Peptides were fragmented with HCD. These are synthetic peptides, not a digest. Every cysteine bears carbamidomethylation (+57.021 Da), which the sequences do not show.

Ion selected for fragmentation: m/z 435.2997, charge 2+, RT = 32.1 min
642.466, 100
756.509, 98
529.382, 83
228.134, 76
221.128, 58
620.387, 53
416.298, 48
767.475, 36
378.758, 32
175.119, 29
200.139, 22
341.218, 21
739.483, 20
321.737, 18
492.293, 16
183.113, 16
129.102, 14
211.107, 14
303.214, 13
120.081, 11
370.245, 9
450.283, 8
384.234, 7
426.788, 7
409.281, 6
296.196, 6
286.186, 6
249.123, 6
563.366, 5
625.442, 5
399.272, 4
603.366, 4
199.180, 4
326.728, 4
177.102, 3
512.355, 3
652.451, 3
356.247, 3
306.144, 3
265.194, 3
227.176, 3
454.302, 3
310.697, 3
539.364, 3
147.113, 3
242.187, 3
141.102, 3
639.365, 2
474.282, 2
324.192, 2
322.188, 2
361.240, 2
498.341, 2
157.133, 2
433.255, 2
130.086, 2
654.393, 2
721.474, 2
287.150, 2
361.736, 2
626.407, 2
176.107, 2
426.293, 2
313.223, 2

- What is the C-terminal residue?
  Arginine, written R.

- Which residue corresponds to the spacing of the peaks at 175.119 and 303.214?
  gap=128.095; residue=lysine (K); residue mass=128.095

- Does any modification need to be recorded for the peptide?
  No, there is none to report.

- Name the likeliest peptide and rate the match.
  INLLLKR
ID confidence: 0.99

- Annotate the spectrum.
  y1 at 175.119, y2 at 303.214, y3 at 416.298, y4 at 529.382, y4++ at 265.194, y5 at 642.466, y5++ at 321.737, y6 at 756.509, y6++ at 378.758, b2 at 228.134, b3 at 341.218, b4 at 454.302, y2-NH3 at 286.186, y3-NH3 at 399.272, y4-NH3 at 512.355, y5-NH3 at 625.442, y6-NH3 at 739.483, y6-NH3++ at 370.245, b2-NH3 at 211.107, b3-NH3 at 324.192, a2 at 200.139, a3 at 313.223, precursor-H2O++ at 426.293, precursor-NH3++ at 426.788, int LL-CO at 199.180, int LL at 227.176, int LK at 242.187